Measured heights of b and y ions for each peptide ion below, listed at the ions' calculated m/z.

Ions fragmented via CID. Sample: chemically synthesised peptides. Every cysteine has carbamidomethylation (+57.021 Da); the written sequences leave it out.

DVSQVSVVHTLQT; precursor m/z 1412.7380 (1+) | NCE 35
462.256 3 y4
529.262 2 b5
599.315 29 y5
616.294 1 b6
698.383 17 y6
715.362 4 b7
797.452 4 y7
814.430 9 b8
884.484 11 y8
951.489 41 b9
983.552 3 y9
1052.537 56 b10
1111.611 1 y10
1165.621 43 b11
1198.643 8 y11
1293.680 100 b12
1297.711 16 y12

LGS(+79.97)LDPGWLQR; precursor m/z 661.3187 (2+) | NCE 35
303.178 5 y2
338.111 2 b3
378.711 6 y6++
416.262 21 y3
566.222 59 b5
576.266 1 y9++
602.341 4 y4
604.777 3 y10++
720.296 1 b7
756.415 100 y6
871.442 16 y7
906.376 8 b8
984.526 3 y8
1019.460 1 b9
1147.518 3 b10

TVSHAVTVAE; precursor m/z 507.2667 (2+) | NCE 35
148.060 8 y1
201.123 14 b2
219.098 58 y2
248.629 27 b5++
288.155 36 b3
298.164 3 b6++
318.166 9 y3
348.687 3 b7++
363.693 5 y7++
398.222 19 b8++
407.209 11 y8++
419.214 61 y4
425.214 72 b4
433.740 42 b9++
456.743 8 y9++
496.251 22 b5
518.282 5 y5
589.319 5 y6
595.320 45 b6
696.367 28 b7
726.378 3 y7
795.436 100 b8
813.410 17 y8
866.473 100 b9

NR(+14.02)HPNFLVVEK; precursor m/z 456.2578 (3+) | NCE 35
147.113 3 y1
211.617 4 b3++
276.155 4 y2
285.167 4 b2
294.192 2 y5++
317.164 13 b5++
375.224 5 y3
390.699 9 b6++
422.226 57 b3
424.747 6 y7++
447.241 33 b7++
473.274 100 y8++
496.775 24 b8++
519.279 1 b4
541.803 1 y9++
546.309 9 b9++
587.376 8 y5
610.830 14 b10++
626.862 4 y10++
633.322 3 b5
734.445 13 y6
780.390 1 b6
848.488 5 y7

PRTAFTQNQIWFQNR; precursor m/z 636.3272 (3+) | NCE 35
254.161 5 b2
282.648 2 y4++
289.162 5 y2
355.209 11 b3
375.688 9 y5++
401.714 5 b7++
417.220 12 y3
426.246 5 b4
432.230 5 y6++
458.735 12 b8++
496.259 8 y7++
522.765 59 b9++
553.281 12 y8++
564.289 42 y4
573.314 15 b5
579.307 79 b10++
617.310 50 y9++
667.834 5 y10++
672.346 17 b11++
674.362 8 b6
741.368 9 y11++
745.881 14 b12++
750.368 100 y5
776.886 5 y12++
802.421 15 b7
809.910 14 b13++
827.410 6 y13++
863.452 32 y6
866.931 11 b14++
905.461 5 y14++
916.464 6 b8
991.511 3 y7
1044.522 5 b9
1105.554 3 y8
1157.606 5 b10

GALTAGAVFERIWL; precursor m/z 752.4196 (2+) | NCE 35
318.181 22 y2
414.235 2 b5
431.265 3 y3
537.291 14 b11++
542.293 3 b7
581.324 1 y10++
587.366 8 y4
593.833 13 b12++
631.848 2 y11++
641.362 8 b8
686.872 100 b13++
688.390 5 y12++
716.409 8 y5
723.909 4 y13++
788.430 4 b9
863.477 22 y6
917.473 4 b10
962.546 10 y7
1033.583 3 y8
1073.574 12 b11
1090.604 10 y9
1161.641 2 y10
1186.658 81 b12
1262.689 1 y11

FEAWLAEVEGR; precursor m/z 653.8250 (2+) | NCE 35
232.140 20 y2
277.118 40 b2
348.155 39 b3
361.183 27 y3
387.211 4 y7++
460.251 48 y4
480.251 1 y8++
515.769 7 y9++
534.235 38 b4
589.294 60 y5
647.319 13 b5
660.331 100 y6
718.356 30 b6
773.415 99 y7
847.398 24 b7
946.467 24 b8
959.495 52 y8
1030.532 82 y9
1075.510 21 b9
1132.531 4 b10
1159.574 2 y10

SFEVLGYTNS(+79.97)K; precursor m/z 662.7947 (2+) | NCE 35
235.108 13 b2
314.111 3 y2
364.150 21 b3
375.147 1 y6++
428.154 6 y3
431.689 7 y7++
463.219 35 b4
481.223 2 y8++
529.202 26 y4
545.744 12 y9++
576.303 47 b5
619.279 17 y10++
633.324 21 b6
692.265 26 y5
749.287 100 y6
796.388 17 b7
862.371 46 y7
897.435 7 b8
961.439 18 y8
1011.478 1 b9
1090.482 8 y9

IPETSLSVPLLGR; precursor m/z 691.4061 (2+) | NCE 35
211.144 2 b2
232.140 3 y2
327.719 13 y6++
340.187 5 b3
345.224 2 y3
441.234 5 b4
458.309 2 y4
528.266 13 b5
555.361 89 y5
634.864 100 y12++
641.350 10 b6
654.430 27 y6
728.383 3 b7
741.462 72 y7
827.451 9 b8
854.546 28 y8
924.504 1 b9
941.578 31 y9
1037.588 1 b10
1042.625 31 y10
1150.672 1 b11
1171.668 18 y11
1268.721 3 y12

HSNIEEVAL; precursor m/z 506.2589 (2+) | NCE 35
203.139 8 y2
302.207 1 y3
405.193 27 b7++
431.250 2 y4
440.712 100 b8++
581.268 1 b5
710.310 5 b6
809.379 23 b7
880.416 13 b8

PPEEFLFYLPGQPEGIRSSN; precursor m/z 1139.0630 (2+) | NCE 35
324.155 7 b3
453.198 46 b4
463.226 6 y4
571.283 3 y11++
576.310 2 y5
600.266 36 b5
633.331 27 y6
713.350 50 b6
762.374 2 y7
782.891 2 y14++
859.427 81 y8
860.419 89 b7
977.489 4 y17++
986.004 19 b17++
987.485 11 y9
1023.482 95 b8
1029.520 15 b18++
1042.010 3 y18++
1044.507 23 y10
1073.036 20 b19++
1090.537 10 y19++
1136.566 2 b9
1141.560 9 y11
1233.619 6 b10
1254.644 83 y12
1290.641 4 b11
1417.707 73 y13
1418.699 100 b12
1564.775 50 y14
1644.794 9 b14
1677.859 15 y15
1814.900 3 b16
1824.928 8 y16
1953.970 4 y17